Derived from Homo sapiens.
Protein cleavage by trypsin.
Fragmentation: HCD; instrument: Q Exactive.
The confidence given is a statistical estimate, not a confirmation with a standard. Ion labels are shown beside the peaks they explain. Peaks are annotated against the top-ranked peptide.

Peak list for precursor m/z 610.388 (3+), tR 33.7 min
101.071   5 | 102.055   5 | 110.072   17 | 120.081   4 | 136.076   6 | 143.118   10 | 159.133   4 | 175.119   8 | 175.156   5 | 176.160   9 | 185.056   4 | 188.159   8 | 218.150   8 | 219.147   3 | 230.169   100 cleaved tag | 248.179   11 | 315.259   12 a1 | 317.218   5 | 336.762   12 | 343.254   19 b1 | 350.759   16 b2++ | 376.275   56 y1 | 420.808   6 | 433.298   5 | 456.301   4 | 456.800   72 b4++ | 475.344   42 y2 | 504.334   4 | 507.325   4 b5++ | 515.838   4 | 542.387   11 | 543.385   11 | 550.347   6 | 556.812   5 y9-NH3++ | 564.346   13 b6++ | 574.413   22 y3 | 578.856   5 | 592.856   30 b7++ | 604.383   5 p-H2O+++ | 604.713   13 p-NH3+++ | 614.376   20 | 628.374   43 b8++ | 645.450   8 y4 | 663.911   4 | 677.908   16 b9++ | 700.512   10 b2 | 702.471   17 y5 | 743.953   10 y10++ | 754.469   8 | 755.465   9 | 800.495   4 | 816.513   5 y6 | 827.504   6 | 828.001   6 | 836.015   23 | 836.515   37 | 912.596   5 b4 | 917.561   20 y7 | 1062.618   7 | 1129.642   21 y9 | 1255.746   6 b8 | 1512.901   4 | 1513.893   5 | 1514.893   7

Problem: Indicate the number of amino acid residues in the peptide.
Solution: The peptide is 11 residues long.

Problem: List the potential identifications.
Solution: (+229.16)-IK(+229.16)PDTNGAVVK(+229.16) (prob. 99%)

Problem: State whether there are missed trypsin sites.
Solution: It has none.

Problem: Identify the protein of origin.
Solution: ATP-dependent RNA helicase DDX19B (DDX19B, Q9UMR2), residues 30 to 40.

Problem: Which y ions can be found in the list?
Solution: y1, y2, y3, y4, y5, y6, y7, y9 and y10.